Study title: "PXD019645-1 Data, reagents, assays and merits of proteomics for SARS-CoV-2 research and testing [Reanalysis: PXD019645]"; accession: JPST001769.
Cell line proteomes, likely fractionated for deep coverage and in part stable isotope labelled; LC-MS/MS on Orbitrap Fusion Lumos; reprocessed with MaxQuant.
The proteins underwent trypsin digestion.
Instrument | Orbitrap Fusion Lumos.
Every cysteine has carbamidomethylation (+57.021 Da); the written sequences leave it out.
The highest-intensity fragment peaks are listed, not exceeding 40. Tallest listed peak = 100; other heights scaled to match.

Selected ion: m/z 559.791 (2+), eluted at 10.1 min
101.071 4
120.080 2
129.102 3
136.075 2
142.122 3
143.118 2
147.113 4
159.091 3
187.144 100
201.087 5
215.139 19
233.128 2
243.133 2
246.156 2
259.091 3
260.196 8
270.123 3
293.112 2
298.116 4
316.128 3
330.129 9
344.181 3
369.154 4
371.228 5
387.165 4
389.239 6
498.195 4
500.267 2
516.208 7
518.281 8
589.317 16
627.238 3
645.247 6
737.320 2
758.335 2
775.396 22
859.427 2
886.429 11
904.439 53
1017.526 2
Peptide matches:
* TIEWAEEIK (confidence 99%)
Mods: none
Theoretical neutral mass: 1117.5655 Da
Explained intensity: 88%
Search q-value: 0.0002
Order not shown by the fragments: none
Ions assigned: 187.144 -> a2+; 904.439 -> y7+; 775.396 -> y6+; 215.139 -> b2+; 589.317 -> y5+; 886.429 -> y7-H2O+; 330.129 -> AEE internal; 260.196 -> y2+; 518.281 -> y4+; 516.208 -> EWAE internal; 389.239 -> y3+; 201.087 -> AE internal; 371.228 -> y3-H2O+; 147.113 -> y1+; 298.116 -> EW-H2O internal; 369.154 -> EWA-H2O internal; 387.165 -> EWA internal; 344.181 -> b3+; 129.102 -> y1-H2O+; 159.091 -> W immonium; 259.091 -> EE internal; 316.128 -> EW internal; 500.267 -> y4-H2O+; 243.133 -> IE internal; 1017.526 -> y8+